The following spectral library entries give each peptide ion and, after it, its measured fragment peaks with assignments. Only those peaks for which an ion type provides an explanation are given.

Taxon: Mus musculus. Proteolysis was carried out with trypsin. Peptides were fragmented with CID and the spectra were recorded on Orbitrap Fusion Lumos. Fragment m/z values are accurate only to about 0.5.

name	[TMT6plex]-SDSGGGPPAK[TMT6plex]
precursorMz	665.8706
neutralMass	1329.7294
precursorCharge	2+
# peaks
289.30:4 = a_1
317.17:13 = b_1
376.30:24 = y_1
414.18:3 = b_2-H2O
432.24:100 = b_2
433.17:5 = b_2 13C
447.26:6 = y_2
491.31:6 = a_3
519.25:16 = b_3
544.32:20 = y_3
545.24:4 = y_3 13C
548.20:3 = a_4
576.29:11 = b_4
623.48:5 = y_4-H2O
633.20:23 = b_5
641.43:69 = y_4
642.40:18 = y_4 13C
656.87:28 = precursor-H2O++
690.27:66 = b_6
691.23:13 = b_6 13C
698.44:26 = y_5
699.54:4 = y_5 13C
755.47:19 = y_6
756.38:5 = y_6 13C
787.38:8 = b_7
812.55:22 = y_7
813.73:4 = y_7 13C
881.59:3 = y_8-H2O
899.54:97 = y_8
900.52:10 = y_8 13C
927.44:9 = a_9
955.47:20 = b_9
956.54:5 = b_9 13C
996.50:7 = y_9-H2O
1014.57:18 = y_9
1015.51:4 = y_9 13C
ID confidence: 0.99

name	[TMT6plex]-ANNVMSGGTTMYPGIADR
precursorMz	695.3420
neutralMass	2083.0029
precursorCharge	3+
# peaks
361.15:12 = y_3
396.22:5 = y_7++
529.24:7 = b_3
531.33:14 = y_5
562.94:4 = y_10++
572.87:78 = b_10-H2O++
581.96:17 = b_10++
610.72:9 = y_12-H2O++
628.39:80 = y_6 or b_4
638.45:100 = b_11-H2O++
647.27:11 = b_11++
720.01:36 = b_12-H2O++ or y_14-H2O++
729.00:36 = y_14++ or b_12++
759.41:18 = b_5
760.44:5 = b_5 13C
777.53:8 = b_13++
791.44:62 = y_7
792.42:17 = y_7 13C
846.47:8 = b_6
862.62:18 = b_15++
903.44:6 = b_7
922.47:27 = y_8
923.41:7 = y_8 13C
960.49:4 = b_8
1023.53:11 = y_9
1061.48:4 = b_9
1293.68:4 = b_11
1307.62:5 = y_13-H2O
ID confidence: 0.99